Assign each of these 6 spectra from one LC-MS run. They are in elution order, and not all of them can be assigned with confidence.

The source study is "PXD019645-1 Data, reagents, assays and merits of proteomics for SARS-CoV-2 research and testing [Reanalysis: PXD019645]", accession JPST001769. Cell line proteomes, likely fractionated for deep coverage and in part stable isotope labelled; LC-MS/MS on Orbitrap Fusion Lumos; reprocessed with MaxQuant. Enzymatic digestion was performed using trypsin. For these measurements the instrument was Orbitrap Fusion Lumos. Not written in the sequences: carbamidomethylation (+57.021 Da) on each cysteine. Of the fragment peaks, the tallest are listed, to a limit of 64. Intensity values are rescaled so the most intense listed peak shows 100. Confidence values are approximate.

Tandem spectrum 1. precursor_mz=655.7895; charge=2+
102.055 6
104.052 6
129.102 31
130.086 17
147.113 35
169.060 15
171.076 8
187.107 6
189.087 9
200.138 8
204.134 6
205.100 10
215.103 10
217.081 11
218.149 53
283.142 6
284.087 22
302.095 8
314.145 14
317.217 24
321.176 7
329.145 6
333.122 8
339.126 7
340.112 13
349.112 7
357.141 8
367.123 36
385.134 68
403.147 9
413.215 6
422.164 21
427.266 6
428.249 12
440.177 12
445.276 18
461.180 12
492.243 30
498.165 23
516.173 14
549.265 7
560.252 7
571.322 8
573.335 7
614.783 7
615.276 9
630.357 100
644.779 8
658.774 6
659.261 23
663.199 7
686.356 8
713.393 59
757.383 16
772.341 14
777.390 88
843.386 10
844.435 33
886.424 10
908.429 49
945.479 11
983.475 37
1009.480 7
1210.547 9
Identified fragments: 147.11: y1, 218.15: y2, 317.22: y3, 445.28: y4, 573.34: y5, 630.36: y6, 777.39: y7, 908.43: y8, 1009.48: y9, 302.10: b3, 403.15: b4, 129.10: y1-H2O, 130.09: y1-NH3, 200.14: y2-H2O, 427.27: y4-H2O, 428.25: y4-NH3, 713.39: y7-CH4SO, 844.44: y8-CH4SO, 945.48: y9-CH4SO, 169.06: b2-H2O, 284.09: b3-H2O, 385.13: b4-H2O, 516.17: b5-H2O, 102.06: a1, 189.09: int DT-CO, 217.08: int DT, 314.15: int GQQ, 333.12: int M[+15.9949]GQ, 413.22: int GQQV, 461.18: int M[+15.9949]GQQ, 104.05: immonium M
Proposed sequence: EGDTMM[+15.9949]GQQVAK
Conf.: 99%
Molecular formula: C51H87N15O21S2
Calculated monoisotopic mass: 1309.5642 Da
Matched intensity: 66%
Measured neutral mass: 1309.564 Da
Likely interfering peptide: VDNPEADHLSSK/2 at m/z 656.31, with 215.10: b2, 321.18: y3, 329.15: b3, 571.32: y5, 757.38: y7, 886.42: y8, 983.48: y9

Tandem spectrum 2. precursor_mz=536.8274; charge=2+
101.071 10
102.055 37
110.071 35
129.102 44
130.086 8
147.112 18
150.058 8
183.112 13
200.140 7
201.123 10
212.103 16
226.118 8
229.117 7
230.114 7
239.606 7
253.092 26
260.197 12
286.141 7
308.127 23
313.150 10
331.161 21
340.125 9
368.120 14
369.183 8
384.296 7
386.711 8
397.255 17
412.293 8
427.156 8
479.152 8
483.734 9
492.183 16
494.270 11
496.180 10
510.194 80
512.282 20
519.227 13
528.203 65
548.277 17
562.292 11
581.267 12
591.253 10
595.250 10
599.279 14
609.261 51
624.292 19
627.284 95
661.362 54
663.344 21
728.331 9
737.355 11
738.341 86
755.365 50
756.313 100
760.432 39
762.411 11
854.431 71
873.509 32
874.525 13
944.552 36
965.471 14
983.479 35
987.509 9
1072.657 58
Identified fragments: 548.28: y5, 661.36: y6, 760.43: y7, 873.51: y8, 944.55: y9, 200.14: b2, 412.29: b4, 183.11: b2-NH3, 384.30: a4
Proposed sequence: KALVITNSAR
Conf.: 90%
Molecular formula: C46H85N15O14
Calculated monoisotopic mass: 1071.6400 Da
Matched intensity: 14%
Measured neutral mass: 1071.640 Da

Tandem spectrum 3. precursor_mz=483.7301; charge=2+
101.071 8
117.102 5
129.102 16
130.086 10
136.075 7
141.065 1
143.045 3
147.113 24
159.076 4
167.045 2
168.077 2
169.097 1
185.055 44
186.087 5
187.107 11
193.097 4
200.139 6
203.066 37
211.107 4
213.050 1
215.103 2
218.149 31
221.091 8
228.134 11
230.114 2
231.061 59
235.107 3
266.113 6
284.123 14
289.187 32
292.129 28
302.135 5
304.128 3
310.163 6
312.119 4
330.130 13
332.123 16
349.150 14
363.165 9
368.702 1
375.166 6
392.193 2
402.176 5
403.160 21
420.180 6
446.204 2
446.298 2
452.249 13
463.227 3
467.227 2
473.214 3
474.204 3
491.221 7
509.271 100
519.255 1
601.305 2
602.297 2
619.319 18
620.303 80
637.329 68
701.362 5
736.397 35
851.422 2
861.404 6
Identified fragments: 147.11: y1, 218.15: y2, 289.19: y3, 452.25: y4, 509.27: y5, 637.33: y6, 736.40: y7, 368.70: y7++, 851.42: y8, 231.06: b2, 330.13: b3, 129.10: y1-H2O, 130.09: y1-NH3, 200.14: y2-H2O, 620.30: y6-NH3, 213.05: b2-H2O, 312.12: b3-H2O, 203.07: a2, 302.14: a3, 186.09: int QG, 187.11: int DV-CO, 193.10: int GY-CO, 215.10: int DV, 221.09: int GY, 228.13: int VQ, 235.11: int YA, 292.13: int GYA, 349.15: int QGY, 363.17: int GYAA, 101.07: immonium Q, 136.08: immonium Y
Proposed sequence: DDVQGYAAK
Conf.: 99%
Molecular formula: C41H63N11O16
Calculated monoisotopic mass: 965.4454 Da
Matched intensity: 76%
Measured neutral mass: 965.446 Da

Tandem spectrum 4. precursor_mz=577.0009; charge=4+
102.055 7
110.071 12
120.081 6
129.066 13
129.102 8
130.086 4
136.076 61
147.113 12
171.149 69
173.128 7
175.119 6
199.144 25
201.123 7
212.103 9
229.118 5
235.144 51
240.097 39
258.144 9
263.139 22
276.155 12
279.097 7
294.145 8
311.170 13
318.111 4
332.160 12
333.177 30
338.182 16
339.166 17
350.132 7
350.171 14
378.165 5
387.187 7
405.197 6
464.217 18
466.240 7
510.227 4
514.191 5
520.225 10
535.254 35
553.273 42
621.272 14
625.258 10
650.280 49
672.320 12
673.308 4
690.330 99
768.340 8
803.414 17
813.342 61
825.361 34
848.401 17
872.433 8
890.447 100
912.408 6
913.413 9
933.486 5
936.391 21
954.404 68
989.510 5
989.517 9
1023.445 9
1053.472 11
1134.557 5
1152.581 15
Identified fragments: 147.11: y1, 276.16: y2, 311.17: y8+++, 825.36: y14++, 201.12: b2, 129.10: y1-H2O, 130.09: y1-NH3, 258.14: y2-H2O, 173.13: a2, 102.06: immonium E
Proposed sequence: LSPENDDDEDEDVKVEEAEK
Conf.: 80%
Measured neutral mass: 2303.974 Da

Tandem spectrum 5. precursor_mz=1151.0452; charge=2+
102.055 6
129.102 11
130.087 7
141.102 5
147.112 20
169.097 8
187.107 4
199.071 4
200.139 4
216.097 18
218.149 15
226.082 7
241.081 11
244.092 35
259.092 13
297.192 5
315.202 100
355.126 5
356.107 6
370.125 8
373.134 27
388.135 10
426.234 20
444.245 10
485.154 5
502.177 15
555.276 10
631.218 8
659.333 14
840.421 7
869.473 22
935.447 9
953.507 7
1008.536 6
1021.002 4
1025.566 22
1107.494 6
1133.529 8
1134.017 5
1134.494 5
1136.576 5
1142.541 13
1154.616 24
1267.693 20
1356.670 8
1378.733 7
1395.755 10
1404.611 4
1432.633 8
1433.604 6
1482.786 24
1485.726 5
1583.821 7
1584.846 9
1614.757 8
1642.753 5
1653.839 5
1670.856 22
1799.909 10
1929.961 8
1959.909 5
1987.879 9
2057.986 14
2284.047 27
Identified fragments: 147.11: y1, 218.15: y2, 315.20: y3, 444.25: y4, 659.33: y6, 869.47: y8, 1025.57: y9, 1154.62: y10, 1267.69: y11, 1395.76: y12, 1482.79: y13, 1583.82: y14, 1670.86: y15, 1799.91: y16, 2057.99: y18, 244.09: b2, 373.13: b3, 502.18: b4, 631.22: b5, 1642.75: b14, 129.10: y1-H2O, 130.09: y1-NH3, 200.14: y2-H2O, 297.19: y3-H2O, 426.23: y4-H2O, 555.28: y5-NH3, 1008.54: y9-NH3, 1378.73: y12-NH3, 1653.84: y15-NH3, 226.08: b2-H2O, 355.13: b3-H2O, 356.11: b3-NH3, 485.15: b4-NH3, 216.10: a2, 1614.76: a14, 141.10: int PA-CO, 169.10: int PA, 241.08: int EE-H2O, 259.09: int EE, 370.13: int EEE-H2O, 388.14: int EEE, 102.06: immonium E
Proposed sequence: NEEEESTSQIERPLSQEPAK
Conf.: 99%
Molecular formula: C94H153N27O40
Calculated monoisotopic mass: 2300.0768 Da
Matched intensity: 79%
Measured neutral mass: 2300.076 Da

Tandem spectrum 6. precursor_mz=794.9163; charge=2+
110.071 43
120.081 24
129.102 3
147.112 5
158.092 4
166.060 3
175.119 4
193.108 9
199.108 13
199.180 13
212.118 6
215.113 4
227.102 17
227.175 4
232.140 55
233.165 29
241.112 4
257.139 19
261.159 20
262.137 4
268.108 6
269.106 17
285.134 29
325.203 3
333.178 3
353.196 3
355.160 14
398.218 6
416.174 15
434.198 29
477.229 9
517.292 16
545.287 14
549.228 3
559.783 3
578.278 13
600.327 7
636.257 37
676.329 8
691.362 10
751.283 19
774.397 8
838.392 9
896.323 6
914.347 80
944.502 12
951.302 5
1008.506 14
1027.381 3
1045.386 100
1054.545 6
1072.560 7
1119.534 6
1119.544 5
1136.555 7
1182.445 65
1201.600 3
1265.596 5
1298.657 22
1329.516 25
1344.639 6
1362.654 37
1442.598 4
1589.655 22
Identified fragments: 147.11: y1, 262.14: y2, 333.18: y3, 477.23: y5, 578.28: y6, 691.36: y7, 838.39: y8, 1008.51: y10, 1136.56: y11, 1265.60: y12, 1362.65: y13, 227.18: b2, 129.10: y1-H2O, 774.40: y8-CH4SO, 944.50: y10-CH4SO, 1072.56: y11-CH4SO, 1119.53: y11-NH3, 559.78: y11-H2O++, 1201.60: y12-CH4SO, 1298.66: y13-CH4SO, 1344.64: y13-H2O, 199.18: a2
Proposed sequence: ILPEQGLM[+15.9949]LTGSADK
Conf.: 90%
Molecular formula: C68H117N17O24S
Calculated monoisotopic mass: 1587.8178 Da
Matched intensity: 20%
Measured neutral mass: 1587.818 Da
Likely interfering peptide: FLFHMYDSDSDGR/2 at m/z 795.34, with 175.12: y1, 232.14: y2, 261.16: b2, 434.20: y4, 545.29: b4, 549.23: y5, 636.26: y6, 676.33: b5, 751.28: y7, 914.35: y8, 1045.39: y9, 1182.45: y10, 1329.52: y11, 1442.60: y12